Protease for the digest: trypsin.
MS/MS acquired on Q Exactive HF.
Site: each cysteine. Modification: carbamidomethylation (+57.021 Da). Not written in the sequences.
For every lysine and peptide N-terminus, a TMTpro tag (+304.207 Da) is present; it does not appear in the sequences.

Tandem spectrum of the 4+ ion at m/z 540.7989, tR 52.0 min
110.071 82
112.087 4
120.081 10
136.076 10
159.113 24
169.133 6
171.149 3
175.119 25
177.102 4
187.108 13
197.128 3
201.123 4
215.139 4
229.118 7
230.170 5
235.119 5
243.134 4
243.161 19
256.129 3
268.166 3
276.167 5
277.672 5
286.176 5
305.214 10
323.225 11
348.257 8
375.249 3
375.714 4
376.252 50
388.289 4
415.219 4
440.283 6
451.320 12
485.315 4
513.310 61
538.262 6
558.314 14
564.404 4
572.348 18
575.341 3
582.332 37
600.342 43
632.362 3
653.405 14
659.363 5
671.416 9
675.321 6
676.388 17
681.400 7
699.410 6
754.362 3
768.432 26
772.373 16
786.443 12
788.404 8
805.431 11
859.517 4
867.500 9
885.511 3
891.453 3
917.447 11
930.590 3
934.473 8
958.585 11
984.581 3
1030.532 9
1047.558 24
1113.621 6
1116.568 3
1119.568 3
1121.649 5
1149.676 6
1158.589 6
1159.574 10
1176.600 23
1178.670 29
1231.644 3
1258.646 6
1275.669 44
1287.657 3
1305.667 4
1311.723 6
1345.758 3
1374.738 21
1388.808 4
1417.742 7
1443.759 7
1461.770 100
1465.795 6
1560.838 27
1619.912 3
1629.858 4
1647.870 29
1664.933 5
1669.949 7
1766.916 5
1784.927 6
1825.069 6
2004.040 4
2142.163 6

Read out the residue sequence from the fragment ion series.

From precursor m/z 540.7989 and charge 4+, the neutral mass comes to 2159.166 Da.

y series | from C-terminus | start H2O + H+ (19.018):
y1 175.119: +156.101 = R
y? 575.341: +400.222 = residues left unassigned
y? 676.388: +101.047 = T
y? 805.431: +129.043 = E
y? 934.473: +129.042 = E
y? 1047.558: +113.085 = L/I
y? 1176.600: +129.042 = E
y? 1275.669: +99.069 = V
y? 1374.738: +99.069 = V
y? 1461.770: +87.032 = S
y? 1560.838: +99.068 = V
y? 1647.870: +87.032 = S
y? 1784.927: +137.057 = H
Last y ion to MH+: 375.25 = A with the terminal +304.21

b series from the N-terminal end, starting value H+ (1.007):
b1 376.252: +375.245 = A with the terminal +304.21
b2 513.310: +137.058 = H
b3 600.342: +87.032 = S
b4 699.410: +99.068 = V
b5 786.443: +87.033 = S
b6 885.511: +99.068 = V
b7 984.581: +99.070 = V
b8 1113.621: +129.040 = E

Reading, N- to C-terminus: AHSVSVVELEET[400.222 Da]R (unresolved stretches are given as masses). Leu and Ile weigh the same, so both are written L.

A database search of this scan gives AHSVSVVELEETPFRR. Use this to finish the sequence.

Gap 400.222 -> PFR (400.222)
Total: 2159.166 Da calculated, 2159.166 Da from the precursor.

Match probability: 99%
Peak assignments: immonium H at 110.071, immonium R-NH3 at 112.087, immonium F at 120.081, internal SV-CO at 159.113, y1 at 175.119, internal SV at 187.108, internal VE-CO at 201.123, internal EL-CO at 215.139, internal VE at 229.118, internal EL at 243.134, internal VSV-H2O at 268.166, internal VSV at 286.176, whole tag at 305.214, a1 at 348.257, b1 at 376.252, internal SVVE at 415.219, a2 at 485.315, b2 at 513.310, y4-NH3 at 558.314, a3 at 572.348, y4 at 575.341, b3-H2O at 582.332, b3 at 600.342, y5-NH3 at 659.363, a4 at 671.416, y5 at 676.388, b4-H2O at 681.400, b4 at 699.410, b5-H2O at 768.432, b5 at 786.443, y6-NH3 at 788.404, y6 at 805.431, b6-H2O at 867.500, b6 at 885.511, y7-NH3 at 917.447, y7 at 934.473, b7 at 984.581, y8-NH3 at 1030.532, y8 at 1047.558, b8 at 1113.621, y9-H2O at 1158.589, y9-NH3 at 1159.574, y9 at 1176.600, y10-NH3 at 1258.646, y10 at 1275.669, y11 at 1374.738, y12-H2O at 1443.759, y12 at 1461.770, y13 at 1560.838, y14-H2O at 1629.858, y14 at 1647.870, y15-H2O at 1766.916, y15 at 1784.927